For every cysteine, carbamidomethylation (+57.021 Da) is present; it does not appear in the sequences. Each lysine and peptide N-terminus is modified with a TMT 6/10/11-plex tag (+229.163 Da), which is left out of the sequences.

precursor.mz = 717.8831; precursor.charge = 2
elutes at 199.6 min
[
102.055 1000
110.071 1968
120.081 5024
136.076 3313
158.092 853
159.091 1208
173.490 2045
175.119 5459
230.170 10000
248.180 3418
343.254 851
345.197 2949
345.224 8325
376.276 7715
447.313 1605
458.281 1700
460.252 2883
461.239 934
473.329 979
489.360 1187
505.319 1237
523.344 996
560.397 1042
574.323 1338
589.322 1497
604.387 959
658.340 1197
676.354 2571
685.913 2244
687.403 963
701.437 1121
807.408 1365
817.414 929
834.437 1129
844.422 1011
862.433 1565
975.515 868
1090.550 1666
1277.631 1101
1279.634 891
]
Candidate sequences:
1) DLMSWIN[Deamidated]GIR: 0.99
Modified residues: deamidation on N7
Molecular formula: C61[13C]4H104N15[15N]O18S
Calculated monoisotopic mass: 1433.7540 Da
Error: -1.6 ppm
Share of listed intensity explained: 50%
Cleavages seen: 8 of 9
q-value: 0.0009
Measured neutral mass: 1433.752 Da
Peak labels:
158.092  y1-NH3
159.091  imm W
175.119  y1
230.170  tag ion
345.197  b1
345.224  y3
458.281  b2
460.252  y4
589.322  b3
658.340  b4-H2O
676.354  b4
834.437  a5
844.422  b5-H2O
862.433  b5
975.515  b6
1090.550  b7

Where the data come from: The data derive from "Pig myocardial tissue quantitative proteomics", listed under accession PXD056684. This one is from Sus scrofa domesticus. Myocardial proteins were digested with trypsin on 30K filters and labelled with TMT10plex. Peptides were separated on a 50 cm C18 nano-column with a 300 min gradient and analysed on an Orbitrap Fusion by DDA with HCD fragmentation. Sample details: strain: Large White; material: myocardial tissue. The digestion used trypsin. Run on Orbitrap Fusion, fragmented with HCD.